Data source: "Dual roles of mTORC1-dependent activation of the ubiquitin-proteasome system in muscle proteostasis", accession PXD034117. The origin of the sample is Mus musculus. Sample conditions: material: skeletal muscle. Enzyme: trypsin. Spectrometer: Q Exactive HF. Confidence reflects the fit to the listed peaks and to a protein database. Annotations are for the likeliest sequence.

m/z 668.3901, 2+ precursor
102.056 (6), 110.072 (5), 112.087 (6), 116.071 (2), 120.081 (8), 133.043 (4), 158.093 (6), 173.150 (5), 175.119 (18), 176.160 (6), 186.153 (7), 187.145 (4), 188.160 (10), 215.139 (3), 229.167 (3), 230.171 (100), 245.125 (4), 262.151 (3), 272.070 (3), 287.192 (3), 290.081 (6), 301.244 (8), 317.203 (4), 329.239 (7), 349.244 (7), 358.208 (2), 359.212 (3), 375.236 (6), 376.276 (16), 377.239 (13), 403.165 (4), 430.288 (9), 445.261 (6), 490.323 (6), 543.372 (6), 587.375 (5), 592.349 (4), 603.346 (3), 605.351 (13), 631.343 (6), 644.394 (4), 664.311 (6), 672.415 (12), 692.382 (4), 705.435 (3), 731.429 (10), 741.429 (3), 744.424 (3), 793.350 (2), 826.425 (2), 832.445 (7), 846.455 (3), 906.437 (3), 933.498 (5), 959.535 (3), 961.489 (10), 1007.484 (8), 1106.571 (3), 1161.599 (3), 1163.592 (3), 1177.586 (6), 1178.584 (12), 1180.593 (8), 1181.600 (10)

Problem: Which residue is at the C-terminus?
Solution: It is lysine (K).

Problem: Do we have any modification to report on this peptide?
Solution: Yes, namely a TMT 6/10/11-plex tag on the N-terminus and a TMT 6/10/11-plex tag on K8.

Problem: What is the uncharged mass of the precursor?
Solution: In daltons, 1334.766, from (m/z − 1.00728) × 2.

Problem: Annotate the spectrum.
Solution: imm. F = 120.081 | intact tag = 230.171 | a1 = 349.244 | y1 = 376.276 | b1 = 377.239 | b2 = 490.323 | y3 = 587.375 | b3 = 605.351 | y4 = 644.394 | b4 = 692.382 | y5 = 731.429 | b6 = 846.455 | y7 = 959.535

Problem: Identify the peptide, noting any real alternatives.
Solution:
1) [+229.1629]-FLDSGPNK[+229.1629] (0.99)